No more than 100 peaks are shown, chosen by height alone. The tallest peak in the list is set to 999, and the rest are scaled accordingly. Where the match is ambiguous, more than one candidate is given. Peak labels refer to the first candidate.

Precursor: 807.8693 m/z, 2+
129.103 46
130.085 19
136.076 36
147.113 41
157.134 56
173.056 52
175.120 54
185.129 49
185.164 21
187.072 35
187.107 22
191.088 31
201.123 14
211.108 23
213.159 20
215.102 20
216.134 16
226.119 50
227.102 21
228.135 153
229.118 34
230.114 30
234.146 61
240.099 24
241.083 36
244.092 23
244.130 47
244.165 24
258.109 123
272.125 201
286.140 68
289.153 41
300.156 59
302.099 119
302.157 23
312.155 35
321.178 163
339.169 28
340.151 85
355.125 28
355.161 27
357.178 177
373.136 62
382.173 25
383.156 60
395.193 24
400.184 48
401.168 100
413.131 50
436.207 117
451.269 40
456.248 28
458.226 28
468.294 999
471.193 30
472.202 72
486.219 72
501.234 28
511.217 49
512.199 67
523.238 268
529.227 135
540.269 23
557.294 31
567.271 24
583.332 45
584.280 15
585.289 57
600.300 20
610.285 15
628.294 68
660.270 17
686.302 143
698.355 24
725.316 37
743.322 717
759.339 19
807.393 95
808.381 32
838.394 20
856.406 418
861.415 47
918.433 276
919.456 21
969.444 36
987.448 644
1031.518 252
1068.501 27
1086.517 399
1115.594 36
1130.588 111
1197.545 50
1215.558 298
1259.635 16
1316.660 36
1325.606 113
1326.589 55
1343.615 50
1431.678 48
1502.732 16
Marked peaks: y1 at 147.113; y2 at 234.146; y3 at 321.178; y4 at 436.207; y5 at 523.238; y6 at 686.302; y7 at 743.322; y8 at 856.406; y9 at 987.448; y10 at 1086.517; y11 at 1215.558; y12 at 1343.615; b2 at 173.056; b3 at 272.125; b4 at 400.184; b5 at 529.227; b6 at 628.294; b7 at 759.339; y1-H2O at 129.103; y1-NH3 at 130.085; y2-H2O at 216.134; y7-H2O at 725.316; y8-H2O at 838.394; y9-H2O at 969.444; y10-H2O at 1068.501; y11-H2O at 1197.545; y12-H2O at 1325.606; y12-NH3 at 1326.589; b4-H2O at 382.173; b4-NH3 at 383.156; b5-H2O at 511.217; b5-NH3 at 512.199; b6-H2O at 610.285; a3 at 244.130; a5 at 501.234; a6 at 600.300; internal-DV-CO at 187.107; internal-EV-CO at 201.123; internal-EV-H2O at 211.108; internal-DV at 215.102; internal-VQ at 228.135; internal-EV at 229.118; internal-QE-CO at 230.114; internal-QE-H2O at 240.099; internal-QE at 258.109; internal-VQE-H2O at 339.169; internal-VQE at 357.178; internal-VQEV at 456.248; internal-DVQE at 472.202; Imm-Y at 136.076
ID: GDVQEVMLGYSDSSK
Confidence: 0.99
Competing matches: nothing close
Modified residues: none
Chemical formula: C67H107N17O27S
Calculated monoisotopic mass: 1613.7243 Da
Explained intensity: 60%
Source protein: Phosphoenolpyruvate carboxylase (ppc, A0ABY3Z4W4)
Residues: 568-582
Taxon: Streptomyces rimosus
Precursor neutral mass: 1613.724 Da
Stretches of unproven order: G1-D2

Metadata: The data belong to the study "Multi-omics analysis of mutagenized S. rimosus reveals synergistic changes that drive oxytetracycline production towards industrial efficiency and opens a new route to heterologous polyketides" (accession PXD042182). The material is from Streptomyces rimosus subsp. rimosus. Glass-bead lysis in ammonium bicarbonate, trifluoroethanol, DTT/iodoacetamide, trypsin digestion, SepPak cleanup; nanoLC C18 67 min gradient on Q Exactive Plus, data-dependent top 10 HCD; MaxQuant label-free quantification. Sample conditions: material: cells. Digested with trypsin. These are deconvoluted peaks, so an ion of higher charge, the precursor included, can appear at its 1+ m/z.